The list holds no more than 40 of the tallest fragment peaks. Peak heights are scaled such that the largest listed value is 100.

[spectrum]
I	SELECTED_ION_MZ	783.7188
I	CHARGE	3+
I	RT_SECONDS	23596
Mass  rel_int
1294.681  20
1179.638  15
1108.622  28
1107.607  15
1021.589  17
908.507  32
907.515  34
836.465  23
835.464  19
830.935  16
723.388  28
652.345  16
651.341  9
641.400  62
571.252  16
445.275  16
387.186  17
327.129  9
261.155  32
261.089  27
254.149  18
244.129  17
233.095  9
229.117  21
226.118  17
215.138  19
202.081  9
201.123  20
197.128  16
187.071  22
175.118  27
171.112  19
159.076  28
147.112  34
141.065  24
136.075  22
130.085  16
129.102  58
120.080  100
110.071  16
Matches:
1. ADMEELC(+57.02)QDLFDKIPVALNK, 90%
PTMs: carbamidomethylation on C7
Molecular formula: C102H165N25O34S2
Backbone bonds with an ion: 6 of 19
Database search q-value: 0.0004
Source protein: Uncharacterized protein (TRIADDRAFT_25019, B3RXU7)
Observed mass: 2348.135 Da
Residues the ladder does not order: A1-D2, M3-L6, C7-I14, P15-V16, A17-L18
Fragment ions: 120.08 F immonium | 129.10 y1-H2O | 130.09 y1-NH3 | 147.11 y1 | 159.08 a2 | 187.07 b2 | 244.13 y2-NH3 | 261.16 y2 | 445.28 y4 | 641.40 y6 | 830.94 y14 2+

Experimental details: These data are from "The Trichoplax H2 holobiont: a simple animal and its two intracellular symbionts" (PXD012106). The material is from Trichoplax sp. H2. Conditions of this sample: material: whole animals. The enzyme used for digestion was trypsin. Measured on Q Exactive (HCD).